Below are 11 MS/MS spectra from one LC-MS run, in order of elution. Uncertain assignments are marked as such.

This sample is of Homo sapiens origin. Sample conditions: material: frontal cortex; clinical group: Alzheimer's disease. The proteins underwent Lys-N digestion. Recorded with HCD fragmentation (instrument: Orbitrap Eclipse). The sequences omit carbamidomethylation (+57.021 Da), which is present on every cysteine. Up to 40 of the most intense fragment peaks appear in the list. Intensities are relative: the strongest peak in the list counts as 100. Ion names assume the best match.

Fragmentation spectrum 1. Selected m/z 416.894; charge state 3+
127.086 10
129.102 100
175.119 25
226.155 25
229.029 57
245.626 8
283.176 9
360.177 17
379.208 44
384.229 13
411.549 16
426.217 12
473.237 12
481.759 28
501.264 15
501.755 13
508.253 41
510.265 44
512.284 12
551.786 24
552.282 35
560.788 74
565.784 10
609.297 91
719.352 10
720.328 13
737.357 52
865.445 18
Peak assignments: 175.119 [y1], 226.155 [int PK], 245.626 [y4-H2O^2], 283.176 [int GPK], 360.177 [y6-H2O^2], 379.208 [y3], 384.229 [b4], 473.237 [y8-NH3^2], 481.759 [y8^2], 501.264 [y9-H2O^2], 501.755 [y9-NH3^2], 508.253 [y4], 510.265 [y9^2], 551.786 [y10-H2O^2], 552.282 [y10-NH3^2], 560.788 [y10^2], 609.297 [y5], 719.352 [y6-H2O], 720.328 [y6-NH3], 737.357 [y6], 865.445 [y7]
Call: KTGPKQTEGFR
Confidence in the match: 0.99
Precursor neutral mass: 1247.660 Da; Order taken from the database: G9-F10

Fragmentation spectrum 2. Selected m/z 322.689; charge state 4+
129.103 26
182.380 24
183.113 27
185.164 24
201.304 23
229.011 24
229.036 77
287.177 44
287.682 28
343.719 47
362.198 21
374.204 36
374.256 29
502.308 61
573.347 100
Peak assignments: 129.103 [y1-H2O], 287.177 [y5^2], 343.719 [y6^2], 374.204 [b4], 502.308 [y4], 573.347 [y5]
Call: KSSAEVIAQARK
Confidence in the match: 0.90
Precursor neutral mass: 1286.727 Da; Order taken from the database: K1-A4, E5-V6, Q9-K12

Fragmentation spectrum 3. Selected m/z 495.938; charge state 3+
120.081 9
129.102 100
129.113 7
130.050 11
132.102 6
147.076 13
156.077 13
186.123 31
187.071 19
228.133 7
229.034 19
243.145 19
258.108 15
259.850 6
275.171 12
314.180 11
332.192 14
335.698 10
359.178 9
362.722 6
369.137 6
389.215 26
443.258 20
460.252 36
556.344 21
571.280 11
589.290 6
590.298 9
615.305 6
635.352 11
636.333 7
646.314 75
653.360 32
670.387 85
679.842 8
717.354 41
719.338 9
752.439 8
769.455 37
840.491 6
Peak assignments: 130.050 [y1-NH3], 147.076 [y1], 186.123 [int GK], 187.071 [int GE], 228.133 [int LN], 243.145 [int GGK], 258.108 [int AGE], 275.171 [y2], 314.180 [y3-H2O], 332.192 [y3], 335.698 [b6^2], 359.178 [y8^2], 389.215 [y4], 443.258 [b4], 460.252 [y5], 556.344 [b5], 571.280 [y6-H2O], 589.290 [y6], 646.314 [y7], 653.360 [b6-NH3], 670.387 [b6], 717.354 [y8], 769.455 [b7], 840.491 [b8]
Call: KQSVLNVAGEAGGKQ
Confidence in the match: 0.99
Precursor neutral mass: 1484.792 Da; Order taken from the database: K1-V4

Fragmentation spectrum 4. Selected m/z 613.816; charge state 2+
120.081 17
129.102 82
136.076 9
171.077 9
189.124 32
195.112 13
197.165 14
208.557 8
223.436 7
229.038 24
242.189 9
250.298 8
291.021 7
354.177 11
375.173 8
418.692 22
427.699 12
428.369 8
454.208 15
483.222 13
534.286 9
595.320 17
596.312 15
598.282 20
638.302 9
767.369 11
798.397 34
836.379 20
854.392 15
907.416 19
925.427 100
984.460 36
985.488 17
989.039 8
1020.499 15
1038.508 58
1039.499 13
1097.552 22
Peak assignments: 136.076 [Imm-Y], 189.124 [y2], 418.692 [b8-H2O^2], 427.699 [b8^2], 454.208 [b9-H2O^2], 836.379 [b8-H2O], 854.392 [b8], 907.416 [b9-H2O], 925.427 [b9], 1020.499 [b10-H2O], 1038.508 [b10]
Call: KYESSTASALVA
Confidence in the match: 0.90
Precursor neutral mass: 1225.617 Da; Order taken from the database: K1-S8, V11-A12

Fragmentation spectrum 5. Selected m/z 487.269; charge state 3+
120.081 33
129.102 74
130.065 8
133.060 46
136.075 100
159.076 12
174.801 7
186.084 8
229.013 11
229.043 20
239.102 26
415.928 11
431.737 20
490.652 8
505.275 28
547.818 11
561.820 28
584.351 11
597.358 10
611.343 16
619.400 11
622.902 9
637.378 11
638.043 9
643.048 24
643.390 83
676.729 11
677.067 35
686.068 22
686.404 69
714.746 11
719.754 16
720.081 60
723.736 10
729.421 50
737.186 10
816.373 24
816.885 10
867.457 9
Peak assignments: 120.081 [Imm-F], 129.102 [b2^2], 136.075 [Imm-Y], 239.102 [y2], 431.737 [b7^2], 505.275 [b8^2], 561.820 [b9^2], 611.343 [b10^2]
Call: KKPEHELFLVYG
Confidence in the match: 0.90
Precursor neutral mass: 1458.785 Da; Order taken from the database: P3-L7, Y11-G12

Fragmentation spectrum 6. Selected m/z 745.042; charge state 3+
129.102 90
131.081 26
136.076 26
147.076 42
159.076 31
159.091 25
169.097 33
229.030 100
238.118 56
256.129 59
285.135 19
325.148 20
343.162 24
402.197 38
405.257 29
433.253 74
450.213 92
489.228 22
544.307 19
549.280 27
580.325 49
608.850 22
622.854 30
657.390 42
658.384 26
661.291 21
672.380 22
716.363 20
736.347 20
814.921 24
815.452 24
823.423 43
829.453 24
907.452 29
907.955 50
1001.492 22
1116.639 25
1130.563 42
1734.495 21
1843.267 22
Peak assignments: 147.076 [y2], 159.091 [Imm-W], 238.118 [int SPA-H2O], 256.129 [int SPA], 343.162 [int SPAS], 402.197 [y5], 489.228 [y6], 544.307 [b5], 657.390 [b6], 736.347 [y15-H2O^2], 815.452 [b8], 907.452 [b17-H2O^2], 907.955 [b17-NH3^2], 1130.563 [b11]
Call: KLSSQISAGEEKWNSVSPASAG
Confidence in the match: 0.90
Precursor neutral mass: 2232.104 Da; Order taken from the database: K1-Q5, S7-A8, G9-E11, K12-V16, P18-S20, A21-G22

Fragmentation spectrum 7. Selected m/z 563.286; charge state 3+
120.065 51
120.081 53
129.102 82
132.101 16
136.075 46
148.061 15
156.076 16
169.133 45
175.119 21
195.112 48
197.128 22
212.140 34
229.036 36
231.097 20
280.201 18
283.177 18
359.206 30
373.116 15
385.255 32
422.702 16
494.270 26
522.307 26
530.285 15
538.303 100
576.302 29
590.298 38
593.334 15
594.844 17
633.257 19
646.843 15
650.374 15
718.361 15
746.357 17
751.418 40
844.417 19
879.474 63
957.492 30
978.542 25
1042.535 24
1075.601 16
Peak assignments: 120.065 [y1], 120.081 [Imm-F], 136.075 [Imm-Y], 231.097 [y2-H2O], 494.270 [b4], 590.298 [b10^2], 593.334 [b5], 646.843 [b11^2], 1042.535 [b9]
Call: KDHLVTAYNHLFET
Confidence in the match: 0.90
Precursor neutral mass: 1686.836 Da; Order taken from the database: K1-L4, T6-N9, F12-E13

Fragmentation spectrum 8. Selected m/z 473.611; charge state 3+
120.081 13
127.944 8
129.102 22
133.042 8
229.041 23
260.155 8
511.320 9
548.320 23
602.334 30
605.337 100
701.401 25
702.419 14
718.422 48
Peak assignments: 133.042 [Imm-C(cam)], 548.320 [y4], 602.334 [b5], 605.337 [y5], 701.401 [b6], 718.422 [y6]
Call: KLLSCVLGPRLY
Confidence in the match: 0.90
Precursor neutral mass: 1417.811 Da; Order taken from the database: K1-C5, P9-Y12

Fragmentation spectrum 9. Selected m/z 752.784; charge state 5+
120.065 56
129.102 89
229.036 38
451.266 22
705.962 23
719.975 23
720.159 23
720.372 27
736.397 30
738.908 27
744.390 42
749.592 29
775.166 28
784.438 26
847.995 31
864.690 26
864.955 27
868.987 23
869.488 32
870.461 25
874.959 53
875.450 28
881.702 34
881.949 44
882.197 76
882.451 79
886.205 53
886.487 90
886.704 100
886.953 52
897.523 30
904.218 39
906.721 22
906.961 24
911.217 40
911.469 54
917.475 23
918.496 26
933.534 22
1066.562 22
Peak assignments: 120.065 [y1], 874.959 [b16^2], 1066.562 [b20^2]
Call: KRIVITGDADIDHDQALAQAIKEAKEQHPDM(ox)SVT
Confidence in the match: 0.60
Precursor neutral mass: 3758.884 Da

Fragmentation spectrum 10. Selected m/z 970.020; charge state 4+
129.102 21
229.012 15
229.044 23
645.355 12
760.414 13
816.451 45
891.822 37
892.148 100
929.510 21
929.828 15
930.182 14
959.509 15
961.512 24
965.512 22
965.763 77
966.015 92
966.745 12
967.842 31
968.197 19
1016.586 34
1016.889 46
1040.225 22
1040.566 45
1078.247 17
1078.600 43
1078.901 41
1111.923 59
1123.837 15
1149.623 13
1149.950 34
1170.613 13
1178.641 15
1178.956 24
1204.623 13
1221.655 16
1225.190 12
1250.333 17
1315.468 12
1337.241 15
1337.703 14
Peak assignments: 645.355 [b6], 760.414 [y20^3], 816.451 [y14^2], 891.822 [y24^3], 929.510 [y25^3], 959.509 [b9-H2O], 965.512 [precursor-H2O^4], 965.763 [precursor-NH3^4], 966.015 [b18-H2O^2], 1040.225 [y28^3], 1040.566 [y28^3 M+1], 1078.247 [y29^3], 1111.923 [y30^3], 1149.623 [y31^3], 1149.950 [y31^3 M+1], 1178.641 [y32^3], 1204.623 [b11], 1250.333 [y34^3], 1337.241 [y24^2]
Call: KSQSLTNAFNLPEPAPPRPSLSQDEVKAETIRSLR
Confidence in the match: 0.90
Precursor neutral mass: 3876.051 Da; Order taken from the database: S2-Q3, A8-N10, P12-A15, P16-L21, S22-R35

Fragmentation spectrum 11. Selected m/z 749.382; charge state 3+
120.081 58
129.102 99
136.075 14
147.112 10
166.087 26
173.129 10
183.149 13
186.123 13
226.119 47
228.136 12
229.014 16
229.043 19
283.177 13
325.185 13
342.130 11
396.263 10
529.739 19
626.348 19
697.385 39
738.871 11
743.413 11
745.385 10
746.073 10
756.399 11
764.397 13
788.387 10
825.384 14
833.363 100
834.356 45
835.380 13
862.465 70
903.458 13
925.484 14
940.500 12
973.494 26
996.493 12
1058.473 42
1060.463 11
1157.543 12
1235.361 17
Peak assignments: 120.081 [Imm-F], 166.087 [y1], 283.177 [int PGK], 325.185 [int PQV], 396.263 [int PGKL], 529.739 [b10^2], 626.348 [int PGKLTE], 833.363 [b8], 862.465 [y8], 973.494 [y9-NH3], 1058.473 [b10], 1157.543 [b11]
Call: KMADCGGLPQVVQPGKLTEAF
Confidence in the match: 0.90
Precursor neutral mass: 2245.124 Da; Order taken from the database: K1-L8, P9-Q10, V12-Q13, P14-A20